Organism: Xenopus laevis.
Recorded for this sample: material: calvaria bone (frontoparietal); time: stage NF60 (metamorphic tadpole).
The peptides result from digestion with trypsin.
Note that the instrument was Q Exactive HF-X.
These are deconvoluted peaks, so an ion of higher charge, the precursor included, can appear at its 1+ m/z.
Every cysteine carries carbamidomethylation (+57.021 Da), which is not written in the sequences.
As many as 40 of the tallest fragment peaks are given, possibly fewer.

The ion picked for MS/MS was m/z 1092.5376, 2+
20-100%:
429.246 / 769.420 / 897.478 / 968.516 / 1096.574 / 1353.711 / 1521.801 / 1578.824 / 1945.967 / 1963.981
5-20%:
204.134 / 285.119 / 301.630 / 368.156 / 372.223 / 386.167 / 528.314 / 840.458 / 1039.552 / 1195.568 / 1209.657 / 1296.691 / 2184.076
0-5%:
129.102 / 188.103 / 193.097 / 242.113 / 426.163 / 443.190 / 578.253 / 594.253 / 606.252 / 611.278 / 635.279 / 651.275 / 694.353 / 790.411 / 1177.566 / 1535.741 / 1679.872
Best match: GYP[+15.9949]GNTGPAGSLGAAGAP[+15.9949]GAVGPAGK (leaning, 70%); else none of these (doubtful, 30%)
Assignments:
129.102  y1-18
193.097  a2
204.134  y2
242.113  internal GAP[+15.9949]
285.119  internal P[+15.9949]GN
372.223  y4
386.167  internal P[+15.9949]GNT
429.246  y5
443.190  internal P[+15.9949]GNTG
528.314  y6
578.253  a6
606.252  b6
769.420  y9
840.458  y10
897.478  y11
968.516  y12
1039.552  y13
1096.574  y14
1209.657  y15
1296.691  y16
1353.711  y17
1521.801  y19
1578.824  y20
1679.872  y21
1945.967  y24-18
1963.981  y24
2184.076  precursor